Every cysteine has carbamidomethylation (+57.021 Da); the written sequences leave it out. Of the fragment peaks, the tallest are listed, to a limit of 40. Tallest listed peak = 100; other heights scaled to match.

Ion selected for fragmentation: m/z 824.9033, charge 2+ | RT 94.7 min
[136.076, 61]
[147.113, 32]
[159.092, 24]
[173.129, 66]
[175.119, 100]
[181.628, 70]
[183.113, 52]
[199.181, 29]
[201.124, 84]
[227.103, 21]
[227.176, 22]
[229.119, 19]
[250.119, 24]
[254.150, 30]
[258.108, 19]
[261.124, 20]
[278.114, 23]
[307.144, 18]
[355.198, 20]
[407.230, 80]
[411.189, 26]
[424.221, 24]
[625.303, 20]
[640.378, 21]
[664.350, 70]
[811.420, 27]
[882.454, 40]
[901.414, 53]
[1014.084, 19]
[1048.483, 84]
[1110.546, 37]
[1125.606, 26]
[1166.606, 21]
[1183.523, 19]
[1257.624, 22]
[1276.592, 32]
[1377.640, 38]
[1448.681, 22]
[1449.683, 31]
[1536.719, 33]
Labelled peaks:
- 147.113: y1 +K
- 407.230: y3 +PY
- 625.303: y5 +SM
- 901.414: y7 +FE
- 1048.483: y8 +F
- 1276.592: y10 +S(+27.99)I
- 1377.640: y11 +T
- 1448.681: y12 +A
- 201.124: b2 +IS
- 183.113: b2-H2O
- 254.150: b3-H2O
- 355.198: b4-H2O
- 173.129: a2
- 229.119: internal S(+27.99)I
- 261.124: internal PY
- 136.076: imm. Y
- 1449.683: y12 isotope
Best hit: ISATS(+27.99)IFFESMPYK
Confidence in the match: 0.90
Mods: formylation on S5 | Molecular formula: C77H113N15O23S | Precursor error: +4.0 ppm | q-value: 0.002 | Neutral mass: 1647.792 Da | Residues the ladder does not order: I1-S2, S5-I6, F8-E9, S10-M11, P12-Y13

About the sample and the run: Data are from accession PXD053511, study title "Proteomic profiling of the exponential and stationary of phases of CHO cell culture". In terms of species, the sample is from Cricetulus griseus. Sample conditions: strain: CHO-K1GS (non-antibody producing); material: cell pellet; medium: CD FortiCHO with 4 mM L-glutamine; treatment: cycloheximide before harvest; dose: 100 µg/ml for 5 min; time: 96 h (exponential phase). Protease: trypsin. Precursors were fragmented using HCD; instrument: Orbitrap Eclipse.